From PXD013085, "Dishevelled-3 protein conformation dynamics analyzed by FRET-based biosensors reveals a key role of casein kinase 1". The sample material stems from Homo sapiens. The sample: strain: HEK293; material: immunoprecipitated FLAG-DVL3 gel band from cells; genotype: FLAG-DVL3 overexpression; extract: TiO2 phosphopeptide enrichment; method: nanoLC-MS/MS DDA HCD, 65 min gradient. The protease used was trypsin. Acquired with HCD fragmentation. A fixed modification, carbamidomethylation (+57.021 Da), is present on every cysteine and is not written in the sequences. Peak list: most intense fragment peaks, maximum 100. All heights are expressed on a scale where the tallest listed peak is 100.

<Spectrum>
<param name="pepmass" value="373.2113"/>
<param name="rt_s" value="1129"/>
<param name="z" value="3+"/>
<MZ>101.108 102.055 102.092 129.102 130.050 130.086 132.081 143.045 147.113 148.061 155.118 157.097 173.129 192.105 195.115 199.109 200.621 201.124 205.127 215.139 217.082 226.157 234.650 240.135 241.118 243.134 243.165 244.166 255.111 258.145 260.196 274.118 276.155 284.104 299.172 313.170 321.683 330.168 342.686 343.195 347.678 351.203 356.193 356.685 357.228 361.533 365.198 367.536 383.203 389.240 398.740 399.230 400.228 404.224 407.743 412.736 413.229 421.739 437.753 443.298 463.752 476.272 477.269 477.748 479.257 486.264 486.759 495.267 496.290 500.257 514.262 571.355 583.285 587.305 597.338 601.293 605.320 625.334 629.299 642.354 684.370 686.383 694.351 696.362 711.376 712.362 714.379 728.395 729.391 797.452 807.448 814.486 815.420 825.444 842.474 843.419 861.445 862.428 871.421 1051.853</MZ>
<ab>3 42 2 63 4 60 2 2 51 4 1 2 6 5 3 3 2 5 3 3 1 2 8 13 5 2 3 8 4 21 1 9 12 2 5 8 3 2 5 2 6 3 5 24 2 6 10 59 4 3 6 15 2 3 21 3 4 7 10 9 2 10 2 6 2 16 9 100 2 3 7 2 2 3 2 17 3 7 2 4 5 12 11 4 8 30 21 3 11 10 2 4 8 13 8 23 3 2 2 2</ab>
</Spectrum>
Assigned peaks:
147.11	y1
276.16	y2
389.24	y3
476.27	y4
605.32	y5
437.75	y7²⁺
495.27	y8²⁺
400.23	b3
200.62	b3²⁺
642.35	b5
321.68	b5²⁺
729.39	b6
365.20	b6²⁺
842.47	b7
421.74	b7²⁺
486.26	b8²⁺
129.10	y1-H2O
130.09	y1-NH3
258.15	y2-H2O
587.31	y5-H2O
486.76	y8-NH3²⁺
383.20	b3-NH3
192.11	b3-NH3²⁺
496.29	b4-NH3
625.33	b5-NH3
313.17	b5-NH3²⁺
711.38	b6-H2O
712.36	b6-NH3
356.19	b6-H2O²⁺
356.69	b6-NH3²⁺
825.44	b7-NH3
412.74	b7-H2O²⁺
413.23	b7-NH3²⁺
477.75	b8-NH3²⁺
101.11	a1
367.54	precursor-NH3³⁺
173.13	int SL-CO
201.12	int SL
215.14	int IE-CO
217.08	int ES
243.13	int IE
330.17	int IES
514.26	int DRIE
102.06	Imm-E
Assignment: KDRIESLEK
Posterior probability: 0.99
PTMs: none
Error: -1.6 ppm
Share of listed intensity explained: 68%
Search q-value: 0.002
Organism: Homo sapiens
Measured neutral mass: 1116.612 Da
Order taken from the database: none